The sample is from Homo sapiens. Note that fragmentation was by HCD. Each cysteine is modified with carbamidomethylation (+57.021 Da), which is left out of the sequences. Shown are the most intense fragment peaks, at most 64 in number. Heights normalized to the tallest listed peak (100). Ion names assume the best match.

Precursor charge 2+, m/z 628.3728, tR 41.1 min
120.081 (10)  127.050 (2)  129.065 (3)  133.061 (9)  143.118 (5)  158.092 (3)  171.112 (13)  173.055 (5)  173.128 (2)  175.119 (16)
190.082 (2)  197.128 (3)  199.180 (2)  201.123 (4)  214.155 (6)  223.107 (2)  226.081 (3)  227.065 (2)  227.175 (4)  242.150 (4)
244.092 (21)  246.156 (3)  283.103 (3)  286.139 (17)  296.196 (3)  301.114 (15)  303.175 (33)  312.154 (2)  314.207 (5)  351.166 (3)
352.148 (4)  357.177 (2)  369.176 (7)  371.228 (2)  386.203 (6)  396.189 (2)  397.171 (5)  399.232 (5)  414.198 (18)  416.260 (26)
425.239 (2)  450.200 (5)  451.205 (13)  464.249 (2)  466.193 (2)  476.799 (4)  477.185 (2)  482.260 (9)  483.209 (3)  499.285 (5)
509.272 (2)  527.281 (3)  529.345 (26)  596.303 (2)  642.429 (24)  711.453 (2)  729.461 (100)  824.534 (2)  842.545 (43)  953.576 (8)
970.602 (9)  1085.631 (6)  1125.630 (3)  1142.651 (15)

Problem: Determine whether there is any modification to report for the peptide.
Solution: No, nothing to report.

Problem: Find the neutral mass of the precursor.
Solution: 1254.731 Da, from (m/z − 1.00728) × 2.

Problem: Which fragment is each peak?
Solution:
- 729.461: y7
- 842.545: y8
- 303.175: y3
- 529.345: y5
- 416.260: y4
- 642.429: y6
- 244.092: internal-DQ
- 414.198: b4
- 286.139: b3
- 175.119: y1
- 1142.651: y11
- 301.114: internal-GDQ
- 171.112: b2
- 970.602: y9
- 1085.631: y10
- 214.155: internal-QL-CO
- 386.203: a4
- 397.171: b4-NH3
- 399.232: y4-NH3
- 314.207: internal-LSL
- 173.055: internal-GD
- 499.285: a5
- 143.118: a2
- 476.799: y9-H2O 2+
- 201.123: internal-LS
- 227.175: internal-LL
- 242.150: internal-QL
- 246.156: y2
- 129.065: internal-GA
- 527.281: b5
- 158.092: y1-NH3
- 296.196: internal-LSL-H2O
- 1125.630: y11-NH3
- 509.272: b5-H2O
- 199.180: internal-LL-CO
- 824.534: y8-H2O
- 357.177: internal-DQL
- 173.128: internal-LS-CO
- 711.453: y7-H2O
- 596.303: b6-H2O
- 396.189: b4-H2O

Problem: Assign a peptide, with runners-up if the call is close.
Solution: LGDQLSLLLGAR (confident, 99%)

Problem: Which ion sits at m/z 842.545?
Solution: What appears at m/z 842.545 is y8, namely the last 8 residues (LSLLLGAR), charge 1+.

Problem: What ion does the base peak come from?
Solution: The m/z 729.461 peak is y7, meaning the last 7 residues (SLLLGAR), charge 1+.

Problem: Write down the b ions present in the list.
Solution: b2, b3, b4 and b5.

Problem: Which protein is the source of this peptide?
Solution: C-type mannose receptor 2 (MRC2, Q9UBG0), residues 126 to 137.